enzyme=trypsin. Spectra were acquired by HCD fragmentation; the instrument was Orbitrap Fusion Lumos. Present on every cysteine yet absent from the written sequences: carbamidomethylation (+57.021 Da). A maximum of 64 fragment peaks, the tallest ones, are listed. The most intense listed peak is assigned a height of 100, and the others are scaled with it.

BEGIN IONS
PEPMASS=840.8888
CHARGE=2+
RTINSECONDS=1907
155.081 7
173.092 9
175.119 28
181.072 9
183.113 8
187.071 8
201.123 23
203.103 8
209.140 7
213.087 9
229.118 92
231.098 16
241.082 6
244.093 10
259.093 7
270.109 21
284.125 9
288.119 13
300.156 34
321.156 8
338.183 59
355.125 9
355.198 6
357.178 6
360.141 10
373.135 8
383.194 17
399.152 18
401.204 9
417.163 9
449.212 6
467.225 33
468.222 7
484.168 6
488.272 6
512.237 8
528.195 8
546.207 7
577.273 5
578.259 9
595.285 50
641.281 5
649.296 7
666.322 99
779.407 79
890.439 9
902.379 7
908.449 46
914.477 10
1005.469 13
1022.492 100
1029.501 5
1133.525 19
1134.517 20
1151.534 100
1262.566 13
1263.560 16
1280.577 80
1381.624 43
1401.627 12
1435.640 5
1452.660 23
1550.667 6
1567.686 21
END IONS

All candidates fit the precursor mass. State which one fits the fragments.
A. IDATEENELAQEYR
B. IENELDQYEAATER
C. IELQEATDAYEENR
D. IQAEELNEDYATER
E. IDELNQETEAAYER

IDATEENELAQEYR (A).

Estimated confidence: 99%
Peak assignments: 155.081: AT-H2O internal; 173.092: AT internal; 175.119: y_1; 187.071: DA internal; 201.123: a_2; 203.103: TE-CO internal; 213.087: TE-H2O internal; 229.118: b_2; 231.098: TE internal; 241.082: EE-H2O internal; 244.093: EN internal; 259.093: EE internal; 270.109: DAT-H2O internal; 288.119: DAT internal; 300.156: b_3; 321.156: y_2-NH3; 338.183: y_2; 355.125: EEN-H2O internal; 357.178: NEL internal; 360.141: TEE internal; 373.135: EEN internal; 383.194: b_4-H2O; 401.204: b_4; 417.163: DATE internal; 449.212: y_3-H2O; 467.225: y_3; 512.237: b_5-H2O; 577.273: y_4-H2O; 578.259: y_4-NH3; 595.285: y_4; 641.281: b_6-H2O; 649.296: y_5-NH3; 666.322: y_5; 779.407: y_6; 890.439: y_7-H2O; 902.379: b_8; 908.449: y_7; 1005.469: y_8-NH3; 1022.492: y_8; 1133.525: y_9-H2O; 1134.517: y_9-NH3; 1151.534: y_9; 1262.566: y_10-H2O; 1263.560: y_10-NH3; 1280.577: y_10; 1381.624: y_11; 1435.640: y_12-NH3; 1452.660: y_12; 1550.667: y_13-NH3; 1567.686: y_13